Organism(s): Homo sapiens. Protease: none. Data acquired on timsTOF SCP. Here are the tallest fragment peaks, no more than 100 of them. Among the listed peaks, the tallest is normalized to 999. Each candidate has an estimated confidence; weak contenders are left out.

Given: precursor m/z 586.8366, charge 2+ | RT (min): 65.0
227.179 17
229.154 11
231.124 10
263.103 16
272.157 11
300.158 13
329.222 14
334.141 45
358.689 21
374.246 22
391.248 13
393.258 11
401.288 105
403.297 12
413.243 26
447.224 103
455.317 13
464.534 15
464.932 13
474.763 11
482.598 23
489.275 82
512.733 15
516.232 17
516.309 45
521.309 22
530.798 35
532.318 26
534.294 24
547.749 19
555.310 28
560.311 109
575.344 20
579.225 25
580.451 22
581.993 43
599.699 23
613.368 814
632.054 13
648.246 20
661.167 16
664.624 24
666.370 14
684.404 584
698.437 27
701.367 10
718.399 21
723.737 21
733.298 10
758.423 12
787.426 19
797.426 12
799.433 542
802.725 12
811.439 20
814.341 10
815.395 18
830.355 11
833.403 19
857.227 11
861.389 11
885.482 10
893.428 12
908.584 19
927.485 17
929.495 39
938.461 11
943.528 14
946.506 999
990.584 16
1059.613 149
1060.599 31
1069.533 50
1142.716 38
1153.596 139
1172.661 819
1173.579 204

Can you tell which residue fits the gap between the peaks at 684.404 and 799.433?
The gap amounts to 115.029; the matching residue is aspartate (D) at residue mass 115.027.

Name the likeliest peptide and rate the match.
LLFDAPDLRL
Posterior probability: 99%

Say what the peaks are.
946.506  y8
1172.661  precursor
613.368  y5
684.404  y6
799.433  y7
1059.613  y9
560.311  b5
401.288  y3
447.224  internal-LFDA
489.275  b4
334.141  internal-FDA
516.309  y4
929.495  y8-NH3
1060.599  y9 iso1
532.318  a5
374.246  b3
227.179  b2
263.103  internal-FD
885.482  b8

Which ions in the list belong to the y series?
y3, y4, y5, y6, y7, y8 and y9.

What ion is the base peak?
The m/z 946.506 peak is y8, meaning the last 8 residues (FDAPDLRL), charge 1+.